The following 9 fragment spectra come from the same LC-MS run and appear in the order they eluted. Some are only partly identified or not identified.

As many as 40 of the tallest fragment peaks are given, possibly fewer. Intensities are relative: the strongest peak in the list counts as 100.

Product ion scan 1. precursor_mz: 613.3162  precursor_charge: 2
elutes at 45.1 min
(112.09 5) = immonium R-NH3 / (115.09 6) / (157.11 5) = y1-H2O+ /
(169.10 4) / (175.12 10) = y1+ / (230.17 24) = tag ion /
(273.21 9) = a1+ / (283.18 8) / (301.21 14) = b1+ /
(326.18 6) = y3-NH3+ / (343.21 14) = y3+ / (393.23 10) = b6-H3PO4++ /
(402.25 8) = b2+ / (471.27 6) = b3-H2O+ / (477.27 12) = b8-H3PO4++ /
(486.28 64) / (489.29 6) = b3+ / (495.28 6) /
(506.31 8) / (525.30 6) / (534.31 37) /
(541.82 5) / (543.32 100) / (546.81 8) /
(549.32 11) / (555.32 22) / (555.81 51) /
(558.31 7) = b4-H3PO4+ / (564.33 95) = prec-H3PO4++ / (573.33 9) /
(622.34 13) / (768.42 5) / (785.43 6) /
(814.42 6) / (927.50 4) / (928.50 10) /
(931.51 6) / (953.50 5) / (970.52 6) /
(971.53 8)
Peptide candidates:
* [TMT6plex]-ATSS[Phospho]ARPAR [highly likely]
Modifications: a TMT 6/10/11-plex tag on the N-terminus and phosphorylation on S4; Formula: C44[13C]4H86N16[15N]O18P; Explained intensity: 36%; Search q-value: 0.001

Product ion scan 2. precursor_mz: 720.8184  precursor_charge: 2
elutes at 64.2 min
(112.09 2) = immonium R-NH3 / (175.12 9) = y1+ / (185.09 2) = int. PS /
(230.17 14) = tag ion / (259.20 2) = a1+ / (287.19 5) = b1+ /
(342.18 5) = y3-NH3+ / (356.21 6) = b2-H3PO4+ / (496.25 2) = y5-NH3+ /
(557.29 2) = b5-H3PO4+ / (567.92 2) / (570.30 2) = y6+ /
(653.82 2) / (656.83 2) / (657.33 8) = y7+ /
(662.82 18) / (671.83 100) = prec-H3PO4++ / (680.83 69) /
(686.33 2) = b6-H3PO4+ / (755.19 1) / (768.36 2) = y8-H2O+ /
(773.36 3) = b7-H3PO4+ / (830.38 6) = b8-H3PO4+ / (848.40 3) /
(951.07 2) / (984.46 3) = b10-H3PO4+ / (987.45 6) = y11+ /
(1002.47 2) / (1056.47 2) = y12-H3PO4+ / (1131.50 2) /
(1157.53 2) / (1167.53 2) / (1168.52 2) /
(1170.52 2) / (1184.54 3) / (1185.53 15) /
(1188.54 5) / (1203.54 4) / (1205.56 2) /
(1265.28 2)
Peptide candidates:
* [TMT6plex]-GS[Phospho]GGSESGPGPSR [almost certain]
Modifications: a TMT 6/10/11-plex tag on the N-terminus and phosphorylation on S2; Formula: C51[13C]4H91N17[15N]O25P; Explained intensity: 56%; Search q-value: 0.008

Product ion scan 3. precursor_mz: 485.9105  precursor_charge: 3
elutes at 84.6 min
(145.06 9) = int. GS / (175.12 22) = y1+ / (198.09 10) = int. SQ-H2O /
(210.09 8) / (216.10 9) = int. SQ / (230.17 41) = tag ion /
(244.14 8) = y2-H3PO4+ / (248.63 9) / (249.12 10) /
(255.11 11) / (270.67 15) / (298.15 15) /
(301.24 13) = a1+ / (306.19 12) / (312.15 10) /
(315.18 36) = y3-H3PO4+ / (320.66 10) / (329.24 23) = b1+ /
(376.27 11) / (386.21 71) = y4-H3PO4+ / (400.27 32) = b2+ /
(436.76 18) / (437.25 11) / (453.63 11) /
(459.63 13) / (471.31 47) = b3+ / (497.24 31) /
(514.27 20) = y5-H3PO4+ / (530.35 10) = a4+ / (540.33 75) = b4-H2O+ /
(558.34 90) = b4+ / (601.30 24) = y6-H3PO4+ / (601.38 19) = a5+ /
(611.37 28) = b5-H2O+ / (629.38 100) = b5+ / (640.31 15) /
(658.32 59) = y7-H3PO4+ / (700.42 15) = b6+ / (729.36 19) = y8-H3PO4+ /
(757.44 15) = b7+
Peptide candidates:
* [TMT6plex]-VAASAAGSQAAS[Phospho]R [almost certain]
Modifications: a TMT 6/10/11-plex tag on the N-terminus and phosphorylation on S12; Formula: C53[13C]4H100N18[15N]O23P; Explained intensity: 79%; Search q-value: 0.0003

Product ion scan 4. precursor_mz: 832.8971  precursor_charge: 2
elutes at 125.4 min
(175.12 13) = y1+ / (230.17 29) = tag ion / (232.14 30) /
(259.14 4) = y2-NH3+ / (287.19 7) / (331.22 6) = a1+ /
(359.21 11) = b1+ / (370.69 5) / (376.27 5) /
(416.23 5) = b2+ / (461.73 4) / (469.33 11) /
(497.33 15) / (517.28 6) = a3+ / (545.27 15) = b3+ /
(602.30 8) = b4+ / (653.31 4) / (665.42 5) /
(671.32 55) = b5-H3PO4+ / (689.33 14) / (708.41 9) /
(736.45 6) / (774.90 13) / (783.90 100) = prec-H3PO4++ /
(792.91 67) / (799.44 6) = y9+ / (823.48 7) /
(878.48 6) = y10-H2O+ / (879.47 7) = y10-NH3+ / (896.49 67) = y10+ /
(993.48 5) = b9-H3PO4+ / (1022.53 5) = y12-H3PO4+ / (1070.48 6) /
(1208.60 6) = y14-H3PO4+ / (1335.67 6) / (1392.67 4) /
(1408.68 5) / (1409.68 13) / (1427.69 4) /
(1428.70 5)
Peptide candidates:
* [TMT6plex]-EGEGS[Phospho]PPGALGGATR [almost certain]
Modifications: a TMT 6/10/11-plex tag on the N-terminus and phosphorylation on S5; Formula: C63[13C]4H111N19[15N]O27P; Explained intensity: 59%; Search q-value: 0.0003

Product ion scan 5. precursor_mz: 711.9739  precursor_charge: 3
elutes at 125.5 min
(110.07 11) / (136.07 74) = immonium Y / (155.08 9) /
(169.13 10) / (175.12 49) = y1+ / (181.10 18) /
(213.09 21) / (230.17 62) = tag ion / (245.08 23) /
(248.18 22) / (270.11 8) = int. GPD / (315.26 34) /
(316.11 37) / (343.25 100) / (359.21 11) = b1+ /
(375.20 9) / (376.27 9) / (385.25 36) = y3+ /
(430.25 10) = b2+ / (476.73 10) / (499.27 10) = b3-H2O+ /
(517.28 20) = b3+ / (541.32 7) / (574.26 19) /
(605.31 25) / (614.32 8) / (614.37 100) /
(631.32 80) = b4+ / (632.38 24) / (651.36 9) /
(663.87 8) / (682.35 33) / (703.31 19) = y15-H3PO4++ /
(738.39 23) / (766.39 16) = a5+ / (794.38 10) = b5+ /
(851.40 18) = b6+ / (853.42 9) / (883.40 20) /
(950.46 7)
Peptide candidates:
* [TMT6plex]-EASNYGGGGPDSGGM[Oxidation]S[Phospho]PLR [more likely than not]
* [TMT6plex]-EASNYGGGGPDS[Phospho]GGM[Oxidation]SPLR [less likely]

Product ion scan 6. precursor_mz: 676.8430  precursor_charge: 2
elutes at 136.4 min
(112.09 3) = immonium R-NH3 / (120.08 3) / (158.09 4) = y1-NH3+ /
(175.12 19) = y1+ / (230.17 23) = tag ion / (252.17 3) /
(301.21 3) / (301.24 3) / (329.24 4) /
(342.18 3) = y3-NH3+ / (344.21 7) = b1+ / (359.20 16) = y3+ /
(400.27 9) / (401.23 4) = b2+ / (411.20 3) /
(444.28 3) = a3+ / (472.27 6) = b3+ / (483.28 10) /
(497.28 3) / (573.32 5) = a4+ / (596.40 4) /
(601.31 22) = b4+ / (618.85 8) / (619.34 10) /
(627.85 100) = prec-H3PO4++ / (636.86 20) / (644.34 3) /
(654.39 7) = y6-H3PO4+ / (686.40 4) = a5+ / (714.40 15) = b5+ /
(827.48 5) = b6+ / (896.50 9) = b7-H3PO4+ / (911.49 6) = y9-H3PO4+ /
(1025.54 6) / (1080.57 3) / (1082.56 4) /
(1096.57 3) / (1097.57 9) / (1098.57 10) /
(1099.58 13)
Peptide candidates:
* [TMT6plex]-NGAELLS[Phospho]PSR [almost certain]
Modifications: a TMT 6/10/11-plex tag on the N-terminus and phosphorylation on S7; Formula: C51[13C]4H95N15[15N]O21P; Explained intensity: 66%; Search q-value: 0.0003

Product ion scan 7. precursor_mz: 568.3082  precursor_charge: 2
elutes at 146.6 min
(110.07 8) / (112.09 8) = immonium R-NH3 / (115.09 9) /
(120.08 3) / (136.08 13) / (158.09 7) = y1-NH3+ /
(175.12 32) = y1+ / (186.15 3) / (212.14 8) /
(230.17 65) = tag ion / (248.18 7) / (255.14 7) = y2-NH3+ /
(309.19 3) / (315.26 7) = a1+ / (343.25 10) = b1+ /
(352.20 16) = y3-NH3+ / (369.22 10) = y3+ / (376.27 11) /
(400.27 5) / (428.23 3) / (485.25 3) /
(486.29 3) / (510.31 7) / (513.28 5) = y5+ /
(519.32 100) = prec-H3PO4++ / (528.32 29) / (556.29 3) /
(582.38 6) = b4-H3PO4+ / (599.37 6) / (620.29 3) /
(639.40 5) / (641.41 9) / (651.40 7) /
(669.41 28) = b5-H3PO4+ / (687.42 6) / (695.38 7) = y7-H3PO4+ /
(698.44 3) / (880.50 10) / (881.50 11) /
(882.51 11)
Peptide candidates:
* [TMT6plex]-LLS[Phospho]GSPPR [highly likely]
* [TMT6plex]-LLSGS[Phospho]PPR [less likely]
Modifications: a TMT 6/10/11-plex tag on the N-terminus and phosphorylation on S3; Formula: C44[13C]4H84N12[15N]O16P; Explained intensity: 62%; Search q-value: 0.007

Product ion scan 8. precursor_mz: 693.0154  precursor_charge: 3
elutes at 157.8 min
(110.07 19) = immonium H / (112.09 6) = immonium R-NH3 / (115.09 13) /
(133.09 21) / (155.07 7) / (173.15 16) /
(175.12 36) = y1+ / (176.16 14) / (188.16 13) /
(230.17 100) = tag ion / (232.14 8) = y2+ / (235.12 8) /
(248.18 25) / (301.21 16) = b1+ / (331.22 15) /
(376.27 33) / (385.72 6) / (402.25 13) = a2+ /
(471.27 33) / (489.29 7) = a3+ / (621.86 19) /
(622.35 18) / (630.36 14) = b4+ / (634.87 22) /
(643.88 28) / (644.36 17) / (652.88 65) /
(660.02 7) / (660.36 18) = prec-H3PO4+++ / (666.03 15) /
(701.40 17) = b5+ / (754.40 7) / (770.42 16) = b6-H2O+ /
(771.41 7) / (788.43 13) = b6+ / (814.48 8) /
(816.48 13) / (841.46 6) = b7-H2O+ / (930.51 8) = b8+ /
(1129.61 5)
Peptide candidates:
* [TMT6plex]-AESLASAAPHGIVGS[Phospho]TSGR [about even]
* [TMT6plex]-AESLASAAPHGIVGSTS[Phospho]GR [less likely]
* [TMT6plex]-AESLASAAPHGIVGST[Phospho]SGR [less likely]

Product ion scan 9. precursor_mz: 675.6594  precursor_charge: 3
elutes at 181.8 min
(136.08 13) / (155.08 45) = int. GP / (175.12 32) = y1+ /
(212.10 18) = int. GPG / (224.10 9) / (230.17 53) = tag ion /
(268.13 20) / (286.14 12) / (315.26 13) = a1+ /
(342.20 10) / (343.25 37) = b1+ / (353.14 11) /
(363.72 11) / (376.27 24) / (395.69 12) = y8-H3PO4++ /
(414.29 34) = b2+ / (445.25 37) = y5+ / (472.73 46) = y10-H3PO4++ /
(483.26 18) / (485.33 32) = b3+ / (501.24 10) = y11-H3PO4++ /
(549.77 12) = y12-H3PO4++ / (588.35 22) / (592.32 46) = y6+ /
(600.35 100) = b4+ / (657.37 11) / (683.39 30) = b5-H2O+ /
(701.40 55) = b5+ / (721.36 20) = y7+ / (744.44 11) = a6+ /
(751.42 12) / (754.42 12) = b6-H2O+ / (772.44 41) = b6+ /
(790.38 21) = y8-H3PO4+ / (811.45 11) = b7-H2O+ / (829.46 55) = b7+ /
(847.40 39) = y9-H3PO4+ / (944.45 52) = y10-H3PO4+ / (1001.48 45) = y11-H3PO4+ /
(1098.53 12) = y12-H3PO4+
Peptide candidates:
* [TMT6plex]-LAADTAGPGPGS[Phospho]EFGGGVR [almost certain]
Modifications: a TMT 6/10/11-plex tag on the N-terminus and phosphorylation on S12; Formula: C81[13C]4H135N23[15N]O31P; Explained intensity: 84%

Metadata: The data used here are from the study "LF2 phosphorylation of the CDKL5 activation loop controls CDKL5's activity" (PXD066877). The sample under study is from Chlamydomonas reinhardtii. Sample conditions: method: TMT 6-plex, Q Exactive Plus. Enzyme used for proteolysis: trypsin. Ion dissociation was performed by HCD.